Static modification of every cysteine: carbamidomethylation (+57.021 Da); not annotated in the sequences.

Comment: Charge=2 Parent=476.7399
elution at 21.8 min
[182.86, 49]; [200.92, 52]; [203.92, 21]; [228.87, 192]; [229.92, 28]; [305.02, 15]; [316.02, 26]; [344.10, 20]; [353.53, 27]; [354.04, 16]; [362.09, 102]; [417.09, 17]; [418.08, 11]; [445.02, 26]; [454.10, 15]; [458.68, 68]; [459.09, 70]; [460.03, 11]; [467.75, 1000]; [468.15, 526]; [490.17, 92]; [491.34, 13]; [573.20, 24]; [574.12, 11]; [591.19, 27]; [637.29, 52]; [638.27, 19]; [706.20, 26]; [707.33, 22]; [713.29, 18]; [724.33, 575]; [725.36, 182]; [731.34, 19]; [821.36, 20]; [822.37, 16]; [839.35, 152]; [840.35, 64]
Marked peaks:
- 203.92: y2
- 362.09: y4
- 490.17: y5
- 637.29: y6
- 724.33: y7
- 839.35: y8
- 228.87: b2
- 316.02: b3
- 591.19: b5
- 344.10: y4-H2O
- 706.20: y7-H2O
- 821.36: y8-H2O
- 445.02: b4-H2O
- 573.20: b5-H2O
- 200.92: a2
- 467.75: parent-H2O²⁺
- 491.34: y5 M+1
- 638.27: y6 M+1
- 725.36: y7 M+1
- 840.35: y8 M+1
Proposed peptide: IDSFQGTGK - almost certain
Mods: none
Matched intensity: 74%
Bond coverage: 6 of 8
Observed mass: 951.465 Da

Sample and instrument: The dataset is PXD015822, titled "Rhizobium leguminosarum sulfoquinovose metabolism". The sample under study is from Rhizobium cf. leguminosarum. Sample conditions: material: whole cell lysate; treatment: sulfoquinovose. Protein cleavage by trypsin. Fragmentation was carried out by CID, with LTQ Orbitrap Elite as the instrument. Fragment m/z values are accurate only to about 0.5.